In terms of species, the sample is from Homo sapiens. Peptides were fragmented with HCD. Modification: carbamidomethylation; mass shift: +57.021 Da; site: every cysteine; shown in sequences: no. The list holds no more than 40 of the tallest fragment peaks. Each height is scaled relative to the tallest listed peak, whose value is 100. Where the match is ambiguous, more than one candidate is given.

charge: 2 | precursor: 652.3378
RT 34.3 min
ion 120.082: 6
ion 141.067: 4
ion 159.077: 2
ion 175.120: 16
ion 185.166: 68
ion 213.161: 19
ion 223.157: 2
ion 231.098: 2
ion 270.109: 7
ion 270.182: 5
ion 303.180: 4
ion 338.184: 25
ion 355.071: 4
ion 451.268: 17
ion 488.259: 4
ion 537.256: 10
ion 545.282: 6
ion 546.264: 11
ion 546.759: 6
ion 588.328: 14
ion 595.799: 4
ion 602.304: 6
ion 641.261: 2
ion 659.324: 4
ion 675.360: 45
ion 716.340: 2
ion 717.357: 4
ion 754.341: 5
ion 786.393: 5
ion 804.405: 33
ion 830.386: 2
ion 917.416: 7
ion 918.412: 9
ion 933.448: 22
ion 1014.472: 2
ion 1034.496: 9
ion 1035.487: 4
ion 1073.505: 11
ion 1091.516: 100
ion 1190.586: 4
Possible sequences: {"LVGTEESHIYR": 0.99}
Precursor error: +3.2 ppm; Share of listed intensity explained: 83%; Species: Homo sapiens; Measured neutral mass: 1302.661 Da
Ions assigned: y1 (175.12), y2 (338.18), y3 (451.27), y4 (588.33), y5 (675.36), y6 (804.41), y7 (933.45), y8 (1034.50), y9 (1091.52), y9^2+ (546.26), y10 (1190.59), y10^2+ (595.80), b2 (213.16), b3 (270.18), y6-18 (786.39), y9-18 (1073.51), y9-18^2+ (537.26), a2 (185.17), internal GT-18 (141.07), internal GT (159.08), internal TE (231.10)